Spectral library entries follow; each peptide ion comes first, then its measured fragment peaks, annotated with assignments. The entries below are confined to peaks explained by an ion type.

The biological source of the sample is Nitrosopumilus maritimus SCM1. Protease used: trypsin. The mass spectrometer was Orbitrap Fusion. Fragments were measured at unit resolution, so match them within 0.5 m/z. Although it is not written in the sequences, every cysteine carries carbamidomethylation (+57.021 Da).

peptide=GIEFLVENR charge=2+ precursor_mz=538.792
143.11 100 = a2
517.29 75 = y4
777.49 72 = y6
630.42 66 = y5
171.12 65 = b2
906.54 53 = y7
778.46 37 = y6 isotope
418.28 34 = y3
120.08 32 = imm F
907.51 26 = y7 isotope
289.21 24 = y2
300.12 24 = b3
631.37 19 = y5 isotope
518.37 17 = y4 isotope
447.29 12 = b4
419.23 11 = y3 isotope
175.12 11 = y1
Confidence: 99%

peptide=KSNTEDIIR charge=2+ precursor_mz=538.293
947.51 100 = y8
948.52 76 = y8 isotope
860.47 38 = y7
175.11 38 = y1
658.35 35 = b6-NH3
401.28 33 = y3
414.20 32 = b4-NH3
529.35 31 = p-H2O++
199.04 26 = b2-NH3
Confidence: 99%

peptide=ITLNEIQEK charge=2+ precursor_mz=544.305
873.53 100 = y7
760.47 78 = y6
187.15 68 = a2
974.61 59 = y8
874.53 52 = y7 isotope
215.20 49 = b2
535.75 46 = p-H2O++
975.57 41 = y8 isotope
536.22 35 = p-NH3++
258.16 26 = y2-H2O
147.12 25 = y1
761.46 25 = y6 isotope
129.12 22 = y1-H2O
517.34 21 = y4
197.14 21 = b2-H2O
404.19 20 = y3
646.39 20 = y5
387.14 16 = y3-NH3
571.28 15 = b5
Confidence: 99%

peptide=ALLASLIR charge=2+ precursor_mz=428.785
672.54 100 = y6
559.41 100 = y5
157.17 91 = a2 or y1-H2O
488.40 53 = y4
185.16 49 = b2
673.47 40 = y6 isotope
560.41 25 = y5 isotope
175.13 13 = y1
489.35 11 = y4 isotope
298.24 9 = b3
401.35 6 = y3
288.28 5 = y2
785.56 3 = y7
471.29 2 = y4-NH3
Confidence: 99%

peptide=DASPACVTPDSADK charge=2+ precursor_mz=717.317
580.79 100 = y11++
992.45 51 = y9
733.39 49 = y7
632.29 45 = y6
1160.56 39 = y11
832.43 33 = y8
1063.49 28 = y10
187.10 26 = b2
993.44 22 = y9 isotope
624.31 22 = y12++
734.34 18 = y7 isotope
1161.55 17 = y11 isotope
169.11 15 = b2-H2O
633.29 13 = y6 isotope
274.16 12 = b3
420.28 12 = y4
159.08 11 = a2
833.41 10 = y8 isotope
1064.59 9 = y10 isotope
256.07 7 = b3-H2O
262.17 7 = y2
496.75 6 = y9++
Confidence: 99%